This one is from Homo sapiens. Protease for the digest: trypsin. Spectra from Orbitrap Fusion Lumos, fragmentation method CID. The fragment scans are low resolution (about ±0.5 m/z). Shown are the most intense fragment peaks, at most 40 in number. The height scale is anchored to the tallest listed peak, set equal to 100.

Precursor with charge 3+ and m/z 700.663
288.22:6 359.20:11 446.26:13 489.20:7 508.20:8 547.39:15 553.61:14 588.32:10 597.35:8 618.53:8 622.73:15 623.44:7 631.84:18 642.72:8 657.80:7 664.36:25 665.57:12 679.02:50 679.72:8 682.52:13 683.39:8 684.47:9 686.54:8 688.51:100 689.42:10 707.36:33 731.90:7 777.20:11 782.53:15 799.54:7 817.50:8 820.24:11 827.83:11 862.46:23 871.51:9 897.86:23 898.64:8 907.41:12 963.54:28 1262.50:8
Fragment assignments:
  288.22 y2
  359.20 y3
  446.26 y4
  547.39 y5
  588.32 b8-H2O^2
  597.35 b8^2
  631.84 b9-H2O^2
  642.72 y11^2
  688.51 b4 or b10-H2O^2
  707.36 y6
  777.20 b11^2
  799.54 b5-H2O
  817.50 b5
  820.24 y7
  827.83 b12^2
  862.46 b13-H2O^2
  871.51 b13^2
  897.86 b14-H2O^2
  907.41 y8
  963.54 b15^2
  1262.50 b9-H2O
Top hit: (+229.16)-SLEEEC(+57.02)ESSLC(+57.02)TSALR, high
Modified residues: a TMT 6/10/11-plex tag on the N-terminus, carbamidomethylation on C6 and carbamidomethylation on C11 | Calculated mass: 2098.9714 Da | Matched intensity: 61% | Bonds covered: 9 of 15 | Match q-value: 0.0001 | Source protein: Protein phosphatase 1 regulatory subunit 21 (PPP1R21, Q6ZMI0) | Location: 363-378 | Taxon: Homo sapiens | Order not fixed by the main ion series: S1-E5, C6-S8